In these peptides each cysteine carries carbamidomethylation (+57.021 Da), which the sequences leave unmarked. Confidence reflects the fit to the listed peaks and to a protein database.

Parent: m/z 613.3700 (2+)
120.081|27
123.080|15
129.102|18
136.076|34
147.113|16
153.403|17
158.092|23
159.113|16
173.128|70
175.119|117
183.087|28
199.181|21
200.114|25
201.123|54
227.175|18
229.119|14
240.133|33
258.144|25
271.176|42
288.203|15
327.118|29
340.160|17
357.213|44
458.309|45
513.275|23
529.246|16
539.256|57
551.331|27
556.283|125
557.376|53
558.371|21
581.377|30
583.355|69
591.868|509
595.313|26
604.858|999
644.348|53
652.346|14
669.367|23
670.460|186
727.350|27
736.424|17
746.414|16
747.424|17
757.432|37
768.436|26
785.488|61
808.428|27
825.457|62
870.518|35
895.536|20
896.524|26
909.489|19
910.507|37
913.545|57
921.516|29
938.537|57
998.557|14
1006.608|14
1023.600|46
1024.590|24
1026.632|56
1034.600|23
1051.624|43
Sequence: [Carbamyl]-RIQDIVGILR
Confidence: 0.99
Formula: C53H96N18O15; Monoisotopic mass: 1224.7303 Da; Error: -3.9 ppm; Explained intensity: 61%; Bonds covered: 9 of 9; From protein: 28S rRNA (cytosine(4447)-C(5))-methyltransferase (NOP2, P46087); Residues: 242-251; Protein's organism: Homo sapiens
What each peak is:
- y1, 175.119
- y2, 288.203
- y4, 458.309
- y5, 557.376
- y6, 670.460
- y7, 785.488
- y8, 913.545
- y9, 1026.632
- b1, 200.114
- b4, 556.283
- b5, 669.367
- b6, 768.436
- b7, 825.457
- b8, 938.537
- b9, 1051.624
- y1-NH3, 158.092
- y2-NH3, 271.176
- y8-H2O, 895.536
- y8-NH3, 896.524
- b4-NH3, 539.256
- b5-NH3, 652.346
- b7-NH3, 808.428
- b8-NH3, 921.516
- b9-NH3, 1034.600
- precursor-NH3++, 604.858
- internal-IL-CO, 199.181
- internal-DI-CO, 201.123
- internal-IL, 227.175
- internal-DI, 229.119

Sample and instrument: This one is from Homo sapiens. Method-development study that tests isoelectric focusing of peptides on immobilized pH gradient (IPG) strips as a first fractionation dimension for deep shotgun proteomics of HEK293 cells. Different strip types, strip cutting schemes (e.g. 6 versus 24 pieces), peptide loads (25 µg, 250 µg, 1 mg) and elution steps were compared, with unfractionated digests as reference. Sample details: run type: fraction series; strain: HEK293; material: cells; fraction: 10. Proteolysis: trypsin. Ions fragmented via HCD.